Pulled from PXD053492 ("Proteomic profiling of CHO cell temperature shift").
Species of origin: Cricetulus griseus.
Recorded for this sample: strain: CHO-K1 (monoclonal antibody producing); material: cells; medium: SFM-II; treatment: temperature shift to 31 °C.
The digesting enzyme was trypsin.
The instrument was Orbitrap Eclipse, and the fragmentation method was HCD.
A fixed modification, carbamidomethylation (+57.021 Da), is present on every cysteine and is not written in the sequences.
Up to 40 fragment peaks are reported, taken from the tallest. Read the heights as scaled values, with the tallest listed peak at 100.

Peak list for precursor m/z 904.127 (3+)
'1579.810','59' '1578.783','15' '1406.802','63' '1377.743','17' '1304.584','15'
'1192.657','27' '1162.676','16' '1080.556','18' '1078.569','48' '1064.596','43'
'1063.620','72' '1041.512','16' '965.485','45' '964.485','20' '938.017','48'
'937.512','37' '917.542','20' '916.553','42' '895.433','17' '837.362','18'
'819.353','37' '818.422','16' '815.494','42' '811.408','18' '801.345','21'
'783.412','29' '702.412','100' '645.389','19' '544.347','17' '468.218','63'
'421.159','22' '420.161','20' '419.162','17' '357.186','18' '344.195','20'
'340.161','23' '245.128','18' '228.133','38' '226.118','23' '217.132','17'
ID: GTEFDSSLPQNQPFVFTLGTGQVIK
Confidence: 0.90
Molecular formula: C123H188N30O39; Share of listed intensity explained: 51%; Cleavages seen: 9 of 24; Protein match: peptidylprolyl isomerase (Fkbp2, A0A9J7GU62); Species: Cricetulus griseus; Peptide ends: one end was not made by the enzyme; Stretches of unproven order: G1-L8, P9-Q12, P13-F14, G21-K25
Fragment matches: {"544.35": "y5", "645.39": "y6", "702.41": "y7", "815.49": "y8", "916.55": "y9", "1063.62": "y10", "1162.68": "y11", "1406.80": "y13", "937.51": "y17^2+", "837.36": "b8", "1304.58": "b12", "819.35": "b8-H2O", "340.16": "internal-PQN", "344.20": "internal-PFV", "468.22": "internal-PQNQ", "938.02": "y17^2+ 13C"}